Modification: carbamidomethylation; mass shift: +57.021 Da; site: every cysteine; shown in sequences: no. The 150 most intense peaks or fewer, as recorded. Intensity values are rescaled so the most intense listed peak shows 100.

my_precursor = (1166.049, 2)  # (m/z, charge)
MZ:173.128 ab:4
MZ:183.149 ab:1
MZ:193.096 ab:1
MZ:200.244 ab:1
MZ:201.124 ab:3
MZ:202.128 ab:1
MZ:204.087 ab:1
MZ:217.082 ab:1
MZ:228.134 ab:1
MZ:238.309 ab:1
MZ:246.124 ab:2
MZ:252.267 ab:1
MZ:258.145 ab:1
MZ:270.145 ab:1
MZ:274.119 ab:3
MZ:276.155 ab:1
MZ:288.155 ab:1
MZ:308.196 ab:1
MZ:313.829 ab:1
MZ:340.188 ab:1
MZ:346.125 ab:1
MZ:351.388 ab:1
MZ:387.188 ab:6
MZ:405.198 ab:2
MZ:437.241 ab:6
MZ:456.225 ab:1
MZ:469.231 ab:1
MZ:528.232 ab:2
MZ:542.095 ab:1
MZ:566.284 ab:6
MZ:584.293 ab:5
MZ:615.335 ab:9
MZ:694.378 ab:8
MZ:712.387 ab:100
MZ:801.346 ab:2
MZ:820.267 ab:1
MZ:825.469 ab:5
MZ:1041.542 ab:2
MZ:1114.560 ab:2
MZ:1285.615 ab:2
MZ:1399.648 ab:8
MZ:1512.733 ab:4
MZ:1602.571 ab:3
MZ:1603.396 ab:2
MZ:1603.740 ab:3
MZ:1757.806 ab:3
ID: TVSWTDELNEDSELPPIEEK (very high, 99%)
Mods: none
Monoisotopic mass: 2330.0802 Da
Explained intensity: 87%
Bond coverage: 11 of 19
Protein match: Eukaryotic translation initiation factor 3 subunit G (A0A5K4F5N0)
Protein's organism: Schistosoma mansoni
Measured neutral mass: 2330.083 Da
Residues whose order the peaks leave open: T1-V2, W4-E7, E10-D11, S12-E13, P16-I17, E19-K20
What each peak is:
276.155 y2
405.198 y3
615.335 y5
712.387 y6
825.469 y7
1041.542 y9
1285.615 y11
1399.648 y12
1512.733 y13
201.124 b2
288.155 b3
258.145 y2-H2O
387.188 y3-H2O
694.378 y6-H2O
270.145 b3-H2O
456.225 b4-H2O
801.346 b7-H2O
173.128 a2
217.082 internal-TD
228.134 internal-LN
246.124 internal-SW-CO
274.119 internal-SW
308.196 internal-LPP
340.188 internal-ELP
346.125 internal-TDE
437.241 internal-ELPP
469.231 internal-PIEE
566.284 internal-PPIEE
202.128 b2 M+1

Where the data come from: The sample was prepared from Schistosoma mansoni. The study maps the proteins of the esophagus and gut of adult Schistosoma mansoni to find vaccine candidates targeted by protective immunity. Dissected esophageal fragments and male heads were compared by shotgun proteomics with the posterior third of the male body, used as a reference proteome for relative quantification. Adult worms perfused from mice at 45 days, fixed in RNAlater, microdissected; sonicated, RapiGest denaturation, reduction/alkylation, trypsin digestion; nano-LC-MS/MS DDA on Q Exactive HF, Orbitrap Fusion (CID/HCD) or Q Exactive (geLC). The sample: material: esophageal fragment; time: adult, 45 days after mouse infection. Digestion: trypsin.